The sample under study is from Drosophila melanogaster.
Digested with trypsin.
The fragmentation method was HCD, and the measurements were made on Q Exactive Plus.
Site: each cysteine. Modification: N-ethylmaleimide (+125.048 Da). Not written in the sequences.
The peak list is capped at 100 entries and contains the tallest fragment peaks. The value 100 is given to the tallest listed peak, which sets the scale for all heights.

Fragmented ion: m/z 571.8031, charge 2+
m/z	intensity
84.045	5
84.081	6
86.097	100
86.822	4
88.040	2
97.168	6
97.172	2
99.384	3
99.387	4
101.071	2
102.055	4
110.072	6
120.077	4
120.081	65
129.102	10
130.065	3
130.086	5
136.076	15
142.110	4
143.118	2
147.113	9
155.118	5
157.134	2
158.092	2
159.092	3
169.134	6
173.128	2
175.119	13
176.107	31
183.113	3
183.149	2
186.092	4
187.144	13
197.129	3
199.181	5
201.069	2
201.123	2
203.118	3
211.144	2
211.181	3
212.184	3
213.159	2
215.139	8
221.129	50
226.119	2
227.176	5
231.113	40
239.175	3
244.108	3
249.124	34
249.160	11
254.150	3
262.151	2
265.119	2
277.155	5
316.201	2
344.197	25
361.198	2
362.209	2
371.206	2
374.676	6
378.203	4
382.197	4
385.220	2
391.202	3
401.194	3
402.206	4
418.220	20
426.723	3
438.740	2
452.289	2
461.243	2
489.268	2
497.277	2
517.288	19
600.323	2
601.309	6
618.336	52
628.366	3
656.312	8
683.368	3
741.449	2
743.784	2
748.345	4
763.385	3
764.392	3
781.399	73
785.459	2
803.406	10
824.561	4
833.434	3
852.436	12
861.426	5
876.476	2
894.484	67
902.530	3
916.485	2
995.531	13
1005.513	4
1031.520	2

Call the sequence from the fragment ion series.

Converting the precursor at m/z 571.8031 (2+) to neutral mass gives 1141.592 Da.

Reading the y ions from the C-terminus, with water plus a proton (19.018) as the start:
y1 175.119: +156.101 = R
y2 361.198: +186.079 = W
y3 418.220: +57.022 = G
y4 517.288: +99.068 = V
y5 618.336: +101.048 = T
y6 781.399: +163.063 = Y
y7 894.484: +113.085 = L/I
y8 995.531: +101.047 = T
Mass difference, last y ion to MH+: 147.07 = F

b ladder (N-terminus first), start = proton (1.007):
b2 249.124: +248.117 = a gap (could be F + T, in either order)
b3 362.209: +113.085 = L/I

Match = FTLYTVGWR, mass (calc.) = 1141.592 Da. Telling L from I takes more than these masses.

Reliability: 0.99
Identified fragments: immonium L/I (86.097) | immonium F (120.081) | immonium Y (136.076) | y1-NH3 (158.092) | immonium W (159.092) | int TV-CO (173.128) | y1 (175.119) | int TV-H2O (183.113) | int TL-CO (187.144) | int TL-H2O (197.129) | int TV (201.123) | int TL (215.139) | a2 (221.129) | b2-H2O (231.113) | int GW (244.108) | b2 (249.124) | int LY-CO (249.160) | int YT (265.119) | int LY (277.155) | b3-H2O (344.197) | y2 (361.198) | b3 (362.209) | int TLY (378.203) | y6-H2O++ (382.197) | y6++ (391.202) | y3-NH3 (401.194) | y3 (418.220) | y7-H2O++ (438.740) | y8-H2O++ (489.268) | y4 (517.288) | y5-H2O (600.323) | y5-NH3 (601.309) | y5 (618.336) | y6-H2O (763.385) | b7-H2O (764.392) | y6 (781.399) | y7-H2O (876.476) | y7 (894.484) | y8 (995.531)